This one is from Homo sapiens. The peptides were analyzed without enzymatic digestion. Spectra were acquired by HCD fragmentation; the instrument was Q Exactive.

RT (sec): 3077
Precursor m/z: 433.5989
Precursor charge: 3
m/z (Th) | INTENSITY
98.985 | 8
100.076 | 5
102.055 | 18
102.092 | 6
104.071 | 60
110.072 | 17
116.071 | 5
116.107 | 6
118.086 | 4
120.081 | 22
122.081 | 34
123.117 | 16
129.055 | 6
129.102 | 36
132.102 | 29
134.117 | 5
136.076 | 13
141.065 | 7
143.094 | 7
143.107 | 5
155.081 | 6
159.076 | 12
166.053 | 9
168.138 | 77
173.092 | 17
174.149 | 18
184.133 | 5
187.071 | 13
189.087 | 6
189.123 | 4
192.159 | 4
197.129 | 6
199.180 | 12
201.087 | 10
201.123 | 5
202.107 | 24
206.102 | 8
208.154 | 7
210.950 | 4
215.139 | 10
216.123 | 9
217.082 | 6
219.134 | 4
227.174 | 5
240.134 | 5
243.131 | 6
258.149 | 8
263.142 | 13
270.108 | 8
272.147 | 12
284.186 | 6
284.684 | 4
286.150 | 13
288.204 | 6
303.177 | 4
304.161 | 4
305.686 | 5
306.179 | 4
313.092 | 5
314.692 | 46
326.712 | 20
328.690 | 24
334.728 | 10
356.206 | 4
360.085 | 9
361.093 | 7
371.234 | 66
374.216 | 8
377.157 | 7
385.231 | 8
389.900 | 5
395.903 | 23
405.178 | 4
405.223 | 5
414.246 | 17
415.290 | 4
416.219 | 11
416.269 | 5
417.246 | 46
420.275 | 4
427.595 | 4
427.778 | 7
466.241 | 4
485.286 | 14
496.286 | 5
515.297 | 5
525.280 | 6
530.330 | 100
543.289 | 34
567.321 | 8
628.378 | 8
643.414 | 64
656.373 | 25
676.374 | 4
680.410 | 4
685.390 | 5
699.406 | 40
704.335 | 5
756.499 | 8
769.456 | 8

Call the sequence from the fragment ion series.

From precursor m/z 433.5989 and charge 3+, the neutral mass comes to 1297.775 Da.

y series (read from the C-terminus; start 19.018, water plus a proton):
y1 132.102: +113.084 = L/I
y2 288.204: +156.102 = R
y3 417.246: +129.042 = E
y4 530.330: +113.084 = L/I
y5 643.414: +113.084 = L/I
y6 756.499: +113.085 = L/I
Last y ion to whole peptide (MH+): 542.28 = a gap of unknown composition

b series (read from the N-terminus; start 1.007, a proton):
b2 286.150: +285.143 = a gap that may be E + R, or V + W (this step gives no order)
b3 414.246: +128.096 = K
b4 543.289: +129.043 = E
b5 656.373: +113.084 = L/I
b6 769.456: +113.083 = L/I

Together the steps give [gap 285.143]KELLLERL, with each open stretch written as its mass. Read L as L or I.

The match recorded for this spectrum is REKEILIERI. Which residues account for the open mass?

Gap 285.143 -> RE (285.144)
Its calculated mass is 1297.772 Da, and the precursor gives 1297.775.

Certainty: 99%
Explained peaks: 102.055 -> immonium E | 132.102 -> y1 | 263.142 -> b4-H2O++ | 272.147 -> b4++ | 286.150 -> b2 | 288.204 -> y2 | 328.690 -> b5++ | 385.231 -> b6++ | 414.246 -> b3 | 417.246 -> y3 | 427.595 -> p-H2O+++ | 515.297 -> a4 | 525.280 -> b4-H2O | 530.330 -> y4 | 543.289 -> b4 | 628.378 -> a5 | 643.414 -> y5 | 656.373 -> b5 | 756.499 -> y6 | 769.456 -> b6